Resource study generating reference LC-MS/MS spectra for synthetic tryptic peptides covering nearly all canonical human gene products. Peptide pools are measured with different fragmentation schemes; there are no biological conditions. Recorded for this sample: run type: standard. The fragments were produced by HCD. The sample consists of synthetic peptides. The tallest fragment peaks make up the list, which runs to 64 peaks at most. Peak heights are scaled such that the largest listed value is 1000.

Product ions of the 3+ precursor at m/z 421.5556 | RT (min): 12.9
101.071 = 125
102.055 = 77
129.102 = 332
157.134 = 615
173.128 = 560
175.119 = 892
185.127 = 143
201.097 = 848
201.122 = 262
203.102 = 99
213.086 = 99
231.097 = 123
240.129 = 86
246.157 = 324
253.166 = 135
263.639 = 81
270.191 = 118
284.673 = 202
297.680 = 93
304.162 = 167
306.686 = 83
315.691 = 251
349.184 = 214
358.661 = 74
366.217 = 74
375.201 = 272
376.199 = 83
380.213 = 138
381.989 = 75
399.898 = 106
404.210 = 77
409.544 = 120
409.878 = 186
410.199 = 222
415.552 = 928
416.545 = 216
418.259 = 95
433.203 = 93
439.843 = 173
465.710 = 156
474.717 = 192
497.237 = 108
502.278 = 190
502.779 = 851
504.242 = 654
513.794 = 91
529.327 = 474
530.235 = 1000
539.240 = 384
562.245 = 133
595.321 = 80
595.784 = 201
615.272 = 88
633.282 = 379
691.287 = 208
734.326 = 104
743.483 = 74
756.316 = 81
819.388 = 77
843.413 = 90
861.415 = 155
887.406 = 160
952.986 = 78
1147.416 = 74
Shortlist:
1) LRMKTEEEAR (0.99)
Mods: none
Elemental formula: C51H91N17O18S
Matched intensity: 36%
Observed mass: 1261.645 Da
Stretches of unproven order: L1-R2
Assignments:
102.055: Imm-E
175.119: y_1
201.122: b_3++
246.157: y_2
253.166: b_2-NH3
270.191: b_2
306.686: b_5-H2O++
315.691: b_5++
358.661: y_6-H2O++
375.201: y_3
380.213: b_6++
415.552: p-H2O+++
497.237: y_8++
504.242: y_4
529.327: b_4
615.272: y_5-H2O
633.282: y_5
734.326: y_6